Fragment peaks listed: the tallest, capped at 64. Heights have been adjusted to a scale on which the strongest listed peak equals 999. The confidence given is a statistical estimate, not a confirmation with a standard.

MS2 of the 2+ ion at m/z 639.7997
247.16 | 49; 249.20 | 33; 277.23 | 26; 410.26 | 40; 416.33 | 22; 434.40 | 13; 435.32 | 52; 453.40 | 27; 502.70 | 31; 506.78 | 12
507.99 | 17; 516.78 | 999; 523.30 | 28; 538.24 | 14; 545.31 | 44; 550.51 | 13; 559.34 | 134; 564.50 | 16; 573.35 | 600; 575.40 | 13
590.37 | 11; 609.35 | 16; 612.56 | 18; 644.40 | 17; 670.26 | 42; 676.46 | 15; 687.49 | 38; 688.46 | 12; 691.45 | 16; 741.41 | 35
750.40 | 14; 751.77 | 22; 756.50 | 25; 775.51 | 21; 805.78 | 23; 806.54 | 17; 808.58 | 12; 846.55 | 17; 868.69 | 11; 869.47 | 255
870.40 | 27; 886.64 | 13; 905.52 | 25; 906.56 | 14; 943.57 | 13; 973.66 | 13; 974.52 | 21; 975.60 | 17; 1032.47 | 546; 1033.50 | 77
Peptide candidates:
1) (+304.21)-W(+31.99)M(+15.99)AQYID (fairly confident)
PTMs: an iTRAQ 8-plex tag on the N-terminus, dioxidation on W1 and oxidation on M2; Chemical formula: C50[13C]7H83N12[15N]O18S; Calculated mass: 1277.5905 Da; Matched intensity: 31%; Bonds covered: 5 of 6; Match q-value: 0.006; Observed mass: 1277.585 Da; Order not fixed by the main ion series: I6-D7
Fragment annotation:
247.16 | 49 "y2"; 249.20 | 33 "?"; 277.23 | 26 "?"; 410.26 | 40 "y3"; 416.33 | 22 "?"; 434.40 | 13 "?"; 435.32 | 52 "?"; 453.40 | 27 "?"; 502.70 | 31 "?"; 506.78 | 12 "?"
507.99 | 17 "?"; 516.78 | 999 "?"; 523.30 | 28 "b1"; 538.24 | 14 "?"; 545.31 | 44 "?"; 550.51 | 13 "?"; 559.34 | 134 "?"; 564.50 | 16 "?"; 573.35 | 600 "?"; 575.40 | 13 "?"
590.37 | 11 "?"; 609.35 | 16 "?"; 612.56 | 18 "?"; 644.40 | 17 "?"; 670.26 | 42 "b2"; 676.46 | 15 "?"; 687.49 | 38 "?"; 688.46 | 12 "?"; 691.45 | 16 "?"; 741.41 | 35 "b3"
750.40 | 14 "?"; 751.77 | 22 "?"; 756.50 | 25 "y6"; 775.51 | 21 "?"; 805.78 | 23 "?"; 806.54 | 17 "?"; 808.58 | 12 "?"; 846.55 | 17 "?"; 868.69 | 11 "?"; 869.47 | 255 "b4"
870.40 | 27 "b4 13C"; 886.64 | 13 "?"; 905.52 | 25 "?"; 906.56 | 14 "?"; 943.57 | 13 "?"; 973.66 | 13 "?"; 974.52 | 21 "?"; 975.60 | 17 "?"; 1032.47 | 546 "b5"; 1033.50 | 77 "b5 13C"

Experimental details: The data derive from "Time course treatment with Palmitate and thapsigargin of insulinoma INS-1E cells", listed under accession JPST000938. The sample analysed here came from Rattus rattus. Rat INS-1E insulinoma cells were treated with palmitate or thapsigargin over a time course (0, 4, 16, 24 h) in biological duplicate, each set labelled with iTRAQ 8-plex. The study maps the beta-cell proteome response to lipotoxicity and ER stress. Recorded for this sample: material: INS-1E insulinoma cells; strain: INS-1E. The peptides come from proteins digested with trypsin. Mass spectrometer: LTQ Orbitrap Velos. Fragmentation method: CID. Fragment tolerance: 0.5 m/z.